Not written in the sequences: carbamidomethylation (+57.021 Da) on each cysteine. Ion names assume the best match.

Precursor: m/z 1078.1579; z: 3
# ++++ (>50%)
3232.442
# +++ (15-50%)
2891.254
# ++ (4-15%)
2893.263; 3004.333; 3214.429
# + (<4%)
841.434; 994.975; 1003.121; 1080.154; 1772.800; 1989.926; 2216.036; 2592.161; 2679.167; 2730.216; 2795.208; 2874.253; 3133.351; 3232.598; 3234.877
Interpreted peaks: y7 at 841.434; y15 at 1772.800; y19 at 2216.036; y22 at 2592.161; y23 at 2679.167; b24 at 2730.216; y25 at 2891.254; y26 at 3004.333; prec at 3232.442
Proposed sequence: VELPDSDCTLDSKPQTTETCNPQICPAR
Confidence: high
Mods: only the fixed ones
Calculated mass: 3231.4482 Da
Precursor error: +1.1 ppm
Share of listed intensity explained: 84%
Source protein: A disintegrin and metalloproteinase with thrombospondin motifs 13 isoform X1 (adamts13, A0A6P6MU80)
Protein positions: 912-939
Neutral mass: 3231.452 Da

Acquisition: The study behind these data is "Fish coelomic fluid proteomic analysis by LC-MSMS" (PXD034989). The peptides result from digestion with trypsin. The peptides were measured on timsTOF Pro.